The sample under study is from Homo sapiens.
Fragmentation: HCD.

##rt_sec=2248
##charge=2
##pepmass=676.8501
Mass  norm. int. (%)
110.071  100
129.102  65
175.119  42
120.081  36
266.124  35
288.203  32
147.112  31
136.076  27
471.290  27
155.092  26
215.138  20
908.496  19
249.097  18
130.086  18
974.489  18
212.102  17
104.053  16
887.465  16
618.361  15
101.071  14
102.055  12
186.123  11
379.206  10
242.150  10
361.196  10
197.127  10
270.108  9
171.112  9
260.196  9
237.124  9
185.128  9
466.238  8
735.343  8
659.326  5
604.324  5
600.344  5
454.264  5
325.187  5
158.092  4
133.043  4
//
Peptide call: HQISPGDFPNLK (99%)
Mods: none; Chemical formula: C61H93N17O18; Calculated monoisotopic mass: 1351.6884 Da; Cleavages seen: 7 of 11; Source protein: EH domain-containing protein 3 (EHD3, Q9NZN3); Protein's organism: Homo sapiens; Measured neutral mass: 1351.686 Da
Peak assignments: 147.112 y1; 260.196 y2; 471.290 y4; 618.361 y5; 887.465 y8; 974.489 y9; 266.124 b2; 379.206 b3; 466.238 b4; 735.343 b7; 129.102 y1-18; 130.086 y1-17; 454.264 y4-17; 249.097 b2-17; 361.196 b3-18; 212.102 int(PN); 242.150 int(QI); 270.108 int(PGD); 325.187 int(PNL); 101.071 Imm-Q; 110.071 Imm-H; 120.081 Imm-F